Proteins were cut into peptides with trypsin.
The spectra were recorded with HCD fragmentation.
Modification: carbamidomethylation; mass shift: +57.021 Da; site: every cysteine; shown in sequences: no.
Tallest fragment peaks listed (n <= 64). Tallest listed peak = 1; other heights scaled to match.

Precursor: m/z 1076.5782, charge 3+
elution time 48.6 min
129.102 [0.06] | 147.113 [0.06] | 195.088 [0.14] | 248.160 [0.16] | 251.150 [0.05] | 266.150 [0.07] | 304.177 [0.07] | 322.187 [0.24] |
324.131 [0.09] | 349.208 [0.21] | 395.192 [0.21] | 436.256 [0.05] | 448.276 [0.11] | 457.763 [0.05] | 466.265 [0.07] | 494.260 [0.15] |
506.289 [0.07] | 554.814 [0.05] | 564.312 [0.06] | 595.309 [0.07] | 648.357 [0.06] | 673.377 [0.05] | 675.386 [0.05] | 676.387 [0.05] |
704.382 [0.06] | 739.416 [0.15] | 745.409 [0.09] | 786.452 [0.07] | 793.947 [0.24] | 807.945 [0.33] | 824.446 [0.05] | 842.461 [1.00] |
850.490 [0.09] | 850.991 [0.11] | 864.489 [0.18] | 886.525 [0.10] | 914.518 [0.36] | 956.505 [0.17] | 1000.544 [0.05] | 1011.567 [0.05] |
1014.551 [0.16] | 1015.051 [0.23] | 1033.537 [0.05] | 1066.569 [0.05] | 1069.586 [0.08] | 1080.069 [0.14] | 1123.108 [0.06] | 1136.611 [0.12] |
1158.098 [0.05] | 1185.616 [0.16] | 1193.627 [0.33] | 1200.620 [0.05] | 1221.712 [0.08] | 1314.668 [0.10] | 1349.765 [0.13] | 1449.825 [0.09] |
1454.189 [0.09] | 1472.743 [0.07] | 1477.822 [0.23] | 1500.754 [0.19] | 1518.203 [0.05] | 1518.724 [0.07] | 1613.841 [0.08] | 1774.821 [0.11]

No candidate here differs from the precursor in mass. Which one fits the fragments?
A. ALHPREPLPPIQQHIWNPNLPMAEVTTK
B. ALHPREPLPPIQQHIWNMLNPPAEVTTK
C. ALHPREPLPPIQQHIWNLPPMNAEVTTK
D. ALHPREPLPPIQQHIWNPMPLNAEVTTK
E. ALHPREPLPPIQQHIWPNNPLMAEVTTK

Answer: B (ALHPREPLPPIQQHIWNMLNPPAEVTTK). b and y ions with a match: 24 for A, 31 for B, 24 for C, 24 for D and 22 for E.

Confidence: 99%
Annotation:
842.461 → y8
914.518 → b8
807.945 → b14^2
1193.627 → b20^2
322.187 → b3
1015.051 → b17^2 isotope
1477.822 → b13
395.192 → int PPAE
349.208 → y3
1500.754 → y13
864.489 → b15^2
956.505 → y9
1014.551 → b17^2
248.160 → y2
739.416 → b13^2
494.260 → int PPAEV
1080.069 → b18^2
1349.765 → b12
1136.611 → b19^2
448.276 → y4
886.525 → a8
1314.668 → y12
745.409 → y7
1449.825 → a13
1221.712 → b11
1069.586 → y10
1613.841 → y14
506.289 → b9^2
304.177 → b3-H2O
595.309 → int PPAEVT
266.150 → int PPA
129.102 → y1-H2O
147.113 → y1
704.382 → b6
648.357 → y6
564.312 → int PPIQQ
824.446 → y8-H2O
1011.567 → b9
554.814 → b10^2
251.150 → int LH
1200.620 → y11
676.387 → a6
457.763 → b8^2
436.256 → int PPIQ
675.386 → b12^2